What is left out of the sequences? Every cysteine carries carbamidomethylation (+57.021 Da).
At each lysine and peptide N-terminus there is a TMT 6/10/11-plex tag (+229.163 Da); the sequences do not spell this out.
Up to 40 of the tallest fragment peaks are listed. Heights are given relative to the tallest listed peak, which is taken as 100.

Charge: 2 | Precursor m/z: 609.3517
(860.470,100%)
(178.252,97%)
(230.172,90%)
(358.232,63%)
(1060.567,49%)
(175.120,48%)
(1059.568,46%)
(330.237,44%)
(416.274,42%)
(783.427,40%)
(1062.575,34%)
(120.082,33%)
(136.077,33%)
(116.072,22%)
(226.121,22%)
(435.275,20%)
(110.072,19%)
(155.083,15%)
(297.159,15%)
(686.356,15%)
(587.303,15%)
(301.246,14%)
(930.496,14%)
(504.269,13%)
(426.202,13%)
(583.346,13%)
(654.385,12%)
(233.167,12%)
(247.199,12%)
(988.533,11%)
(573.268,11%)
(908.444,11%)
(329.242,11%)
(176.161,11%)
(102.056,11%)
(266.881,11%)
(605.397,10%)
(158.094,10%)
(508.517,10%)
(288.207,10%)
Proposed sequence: QPGAAEFLR
Assignment confidence: 99%
Intensity explained: 52%
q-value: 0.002
Source protein: Transcriptional regulator, MerR family (Dhaf_1083, B8FZR9)
Position in protein: 235-243
Observed mass: 1216.689 Da
Stretches of unproven order: P2-A4
Assigned peaks:
(860.470,100%) "y8"
(178.252,97%) "?"
(230.172,90%) "whole tag"
(358.232,63%) "b1"
(1060.567,49%) "?"
(175.120,48%) "y1"
(1059.568,46%) "?"
(330.237,44%) "a1"
(416.274,42%) "?"
(783.427,40%) "b6"
(1062.575,34%) "?"
(120.082,33%) "imm F"
(136.077,33%) "?"
(116.072,22%) "?"
(226.121,22%) "int. PGA"
(435.275,20%) "y3"
(110.072,19%) "?"
(155.083,15%) "?"
(297.159,15%) "int. PGAA"
(686.356,15%) "?"
(587.303,15%) "?"
(301.246,14%) "?"
(930.496,14%) "b7"
(504.269,13%) "?"
(426.202,13%) "int. PGAAE"
(583.346,13%) "b4"
(654.385,12%) "b5"
(233.167,12%) "?"
(247.199,12%) "?"
(988.533,11%) "?"
(573.268,11%) "int. PGAAEF"
(908.444,11%) "?"
(329.242,11%) "?"
(176.161,11%) "?"
(102.056,11%) "imm E"
(266.881,11%) "?"
(605.397,10%) "?"
(158.094,10%) "y1-NH3"
(508.517,10%) "?"
(288.207,10%) "y2"

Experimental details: Material from Desulfitobacterium hafniense DCB-2 was analysed. Sample details: strain: DCB-2; material: cells; extract: OFF-Gel peptide fraction; fraction: 08. Digestion protease: trypsin. Peptides were fragmented with HCD and the spectra were recorded on Orbitrap Fusion Lumos.